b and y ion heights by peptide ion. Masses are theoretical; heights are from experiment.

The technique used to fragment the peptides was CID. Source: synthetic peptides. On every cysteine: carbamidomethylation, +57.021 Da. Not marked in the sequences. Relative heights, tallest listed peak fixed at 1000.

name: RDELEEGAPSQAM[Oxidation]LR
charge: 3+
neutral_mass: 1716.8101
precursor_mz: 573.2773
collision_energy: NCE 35
288.203:10 = y2|386.677:10 = b6(2+)|401.178:70 = b3|409.713:1000 = y7(2+)|415.188:80 = b7(2+)|435.238:30 = y3|
445.232:20 = y8(2+)|450.707:440 = b8(2+)|473.742:20 = y9(2+)|499.233:20 = b9(2+)|506.276:60 = y4|514.262:10 = b4|
538.264:20 = y10(2+)|542.749:20 = b10(2+)|606.778:40 = b11(2+)|634.334:40 = y5|642.297:40 = b12(2+)|643.305:30 = b5|
715.814:40 = b13(2+)|721.366:30 = y6|772.347:60 = b6|818.419:380 = y7|829.369:110 = b7|900.406:400 = b8
//

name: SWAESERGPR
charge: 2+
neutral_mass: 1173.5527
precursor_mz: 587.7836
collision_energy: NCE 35
175.119:194 = y1|272.172:194 = y2|274.119:667 = b2|307.672:56 = y5(2+)|329.193:639 = y3|345.156:417 = b3|
351.188:806 = y6(2+)|415.709:111 = y7(2+)|423.691:139 = b7(2+)|451.228:472 = y8(2+)|452.201:139 = b8(2+)|474.198:333 = b4|
485.294:1000 = y4|500.728:250 = b9(2+)|544.268:778 = y9(2+)|561.230:444 = b5|614.337:167 = y5|690.273:139 = b6|
701.369:250 = y6|830.411:111 = y7|846.374:528 = b7|901.449:194 = y8|903.396:139 = b8|1000.448:361 = b9
//

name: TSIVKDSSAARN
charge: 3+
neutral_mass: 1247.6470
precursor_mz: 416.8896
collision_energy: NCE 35
189.087:100 = b2|259.638:10 = y5(2+)|302.171:20 = b3|360.199:90 = y3|401.239:30 = b4|424.715:50 = y8(2+)|
431.236:50 = y4|445.235:30 = b9(2+)|474.249:360 = y9(2+)|518.268:20 = y5|529.334:10 = b5|530.791:1000 = y10(2+)|
558.804:40 = b11(2+)|574.307:130 = y11(2+)|605.300:10 = y6|720.327:10 = y7
//

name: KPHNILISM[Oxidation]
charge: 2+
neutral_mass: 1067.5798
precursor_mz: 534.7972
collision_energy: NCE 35
166.053:170 = y1|226.155:500 = b2|253.085:630 = y2|295.674:20 = b5(2+)|352.216:10 = b6(2+)|363.214:40 = b3|
366.169:150 = y3|408.758:60 = b7(2+)|452.274:120 = b8(2+)|470.750:60 = y8(2+)|477.257:40 = b4|479.253:130 = y4|
590.341:120 = b5|592.337:30 = y5|703.425:280 = b6|706.380:40 = y6|816.509:1000 = b7|843.439:710 = y7|
903.541:250 = b8
//

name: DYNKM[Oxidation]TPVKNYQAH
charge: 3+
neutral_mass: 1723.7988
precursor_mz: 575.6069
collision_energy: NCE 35
227.114:128 = y2|279.098:103 = b2|380.690:128 = y6(2+)|393.140:51 = b3|478.751:205 = y8(2+)|483.223:538 = b8(2+)|
518.236:103 = y4|521.235:77 = b4|529.275:128 = y9(2+)|602.793:410 = y10(2+)|604.292:103 = b10(2+)|632.279:410 = y5|
666.840:513 = y11(2+)|668.271:128 = b5|685.824:51 = b11(2+)|723.862:1000 = y12(2+)|749.853:180 = b12(2+)|760.374:205 = y6|
769.319:308 = b6|785.372:872 = b13(2+)|956.495:77 = y8|965.440:154 = b8|1093.535:26 = b9
//

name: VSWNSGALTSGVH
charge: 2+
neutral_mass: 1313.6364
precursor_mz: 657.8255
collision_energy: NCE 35
255.145:10 = y2|312.167:100 = y3|342.687:10 = y7(2+)|371.198:20 = y8(2+)|373.187:30 = b3|399.199:260 = y4|
414.714:20 = y9(2+)|471.736:10 = y10(2+)|487.230:120 = b4|500.246:520 = y5|564.775:1000 = y11(2+)|574.262:120 = b5|
608.291:230 = y12(2+)|613.330:560 = y6|631.283:120 = b6|684.367:240 = y7|702.321:70 = b7|741.389:740 = y8|
815.405:140 = b8|828.421:660 = y9|916.452:60 = b9|942.464:520 = y10|1003.484:30 = b10|1060.506:20 = b11|
1128.543:110 = y11|1159.574:80 = b12|1215.575:30 = y12
//

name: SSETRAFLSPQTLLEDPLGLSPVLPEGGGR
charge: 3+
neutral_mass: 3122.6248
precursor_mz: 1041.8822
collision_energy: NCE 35
304.114:10 = b3|346.183:50 = y4|405.162:20 = b4|441.246:60 = y9(2+)|446.730:10 = b8(2+)|475.226:20 = y5|
484.762:30 = y10(2+)|538.772:20 = b10(2+)|541.304:10 = y11(2+)|561.263:20 = b5|569.814:20 = y12(2+)|572.279:540 = y6|
626.356:30 = y13(2+)|632.300:40 = b6|653.325:50 = b12(2+)|674.883:200 = y14(2+)|685.363:260 = y7|709.867:40 = b13(2+)|
732.396:40 = y15(2+)|766.409:60 = b14(2+)|779.368:110 = b7|784.431:70 = y8|796.918:120 = y16(2+)|830.931:80 = b15(2+)|
853.460:40 = y17(2+)|881.484:1000 = y9|888.444:110 = b16(2+)|892.452:230 = b8|910.002:60 = y18(2+)|936.971:110 = b17(2+)|
960.525:130 = y19(2+)|968.516:740 = y10|979.484:320 = b9|993.513:190 = b18(2+)|1022.023:250 = b19(2+)|1024.555:160 = y20(2+)|
1073.081:90 = y21(2+)|1076.537:100 = b10|1078.565:500 = b20(2+)|1081.600:200 = y11|1116.597:220 = y22(2+)|1122.081:780 = b21(2+)|
1138.621:250 = y12|1170.608:100 = b22(2+)|1173.139:170 = y23(2+)|1204.596:110 = b11|1220.142:370 = b23(2+)|1246.673:120 = y24(2+)|
1251.706:100 = y13|1276.684:840 = b24(2+)|1282.192:60 = y25(2+)|1305.643:70 = b12|1325.210:100 = b25(2+)|1348.758:190 = y14|
1360.243:60 = y26(2+)|1389.732:30 = b26(2+)|1410.766:20 = y27(2+)|1418.242:30 = b27(2+)|1418.727:60 = b13|1446.753:50 = b28(2+)|
1463.785:110 = y15|1475.288:70 = y28(2+)|1518.804:10 = y29(2+)|1531.812:30 = b14|1592.828:30 = y16|1660.854:60 = b15|
1705.912:40 = y17|1775.881:130 = b16
//

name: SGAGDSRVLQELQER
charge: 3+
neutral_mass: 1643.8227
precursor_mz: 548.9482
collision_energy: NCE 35
175.119:10 = y1|216.098:70 = b3|273.119:30 = b4|304.162:40 = y2|365.678:20 = b8(2+)|388.146:60 = b5|
401.706:30 = y6(2+)|422.220:100 = b9(2+)|432.220:180 = y3|458.248:40 = y7(2+)|486.249:160 = b10(2+)|545.304:30 = y4|
585.833:50 = y9(2+)|607.312:120 = b12(2+)|629.349:310 = y10(2+)|631.279:20 = b7|671.341:40 = b13(2+)|674.347:180 = y5|
686.863:280 = y11(2+)|715.373:1000 = y12(2+)|730.348:70 = b8|735.863:30 = b14(2+)|750.892:610 = y13(2+)|779.403:90 = y14(2+)|
802.405:170 = y6|843.432:60 = b9|915.489:20 = y7|971.490:10 = b10
//

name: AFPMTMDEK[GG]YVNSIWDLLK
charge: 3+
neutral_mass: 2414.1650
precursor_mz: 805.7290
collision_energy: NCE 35
674.387:375 = y5|787.471:125 = y6|874.503:125 = y7|934.467:125 = y14(2+)|984.990:250 = y15(2+)|988.546:375 = y8|
1050.511:125 = y16(2+)|1099.037:1000 = y17(2+)
//

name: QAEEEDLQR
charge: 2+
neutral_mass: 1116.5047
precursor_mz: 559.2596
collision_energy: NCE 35
175.119:200 = y1|200.103:30 = b2|303.178:490 = y2|329.146:70 = b3|330.669:20 = y5(2+)|395.190:80 = y6(2+)|
416.262:440 = y3|458.188:40 = b4|459.712:80 = y7(2+)|495.230:10 = y8(2+)|531.289:1000 = y4|587.231:40 = b5|
660.331:870 = y5|702.258:60 = b6|789.374:490 = y6|815.342:30 = b7|918.416:330 = y7|943.400:50 = b8|
989.453:30 = y8
//

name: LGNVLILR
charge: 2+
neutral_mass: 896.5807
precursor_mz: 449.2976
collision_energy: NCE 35
171.113:100 = b2|175.119:60 = y1|285.156:140 = b3|288.203:200 = y2|364.245:100 = y6(2+)|384.224:430 = b4|
392.756:60 = y7(2+)|401.287:460 = y3|497.308:170 = b5|514.371:1000 = y4|610.392:90 = b6|613.440:150 = y5|
723.476:40 = b7|727.482:140 = y6|784.504:90 = y7
//

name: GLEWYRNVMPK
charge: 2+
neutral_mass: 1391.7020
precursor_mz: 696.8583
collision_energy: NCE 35
244.166:220 = y2|375.206:50 = y3|460.225:10 = b7(2+)|486.235:10 = b4|509.759:30 = b8(2+)|547.284:130 = y8(2+)|
575.279:10 = b9(2+)|588.317:20 = y5|611.805:60 = y9(2+)|623.805:20 = b10(2+)|668.348:50 = y10(2+)|744.419:40 = y6|
805.399:20 = b6|907.482:50 = y7|919.442:20 = b7|1018.510:140 = b8|1093.561:20 = y8|1149.551:1000 = b9
//

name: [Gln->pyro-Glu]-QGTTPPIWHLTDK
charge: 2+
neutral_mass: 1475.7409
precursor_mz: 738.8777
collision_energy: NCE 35
262.140:10 = y2|363.187:40 = y3|371.156:10 = b4|456.751:10 = y7(2+)|468.209:10 = b5|476.271:40 = y4|
505.277:50 = y8(2+)|553.803:1000 = y9(2+)|604.327:40 = y10(2+)|613.330:100 = y5|678.346:40 = b7|799.410:170 = y6|
864.425:30 = b8|912.494:30 = y7|1001.484:40 = b9|1009.547:150 = y8|1106.599:220 = y9|1114.568:30 = b10|
1215.616:20 = b11|1330.643:40 = b12
//

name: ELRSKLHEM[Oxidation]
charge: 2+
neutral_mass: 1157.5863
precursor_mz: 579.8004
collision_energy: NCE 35
295.096:68 = y2|399.235:55 = b3|432.155:192 = y3|432.756:370 = b7(2+)|458.737:27 = y7(2+)|497.277:781 = b8(2+)|
515.279:1000 = y8(2+)|545.239:96 = y4|614.362:123 = b5|673.334:14 = y5|727.446:192 = b6|760.366:68 = y6|
864.505:301 = b7|993.548:41 = b8
//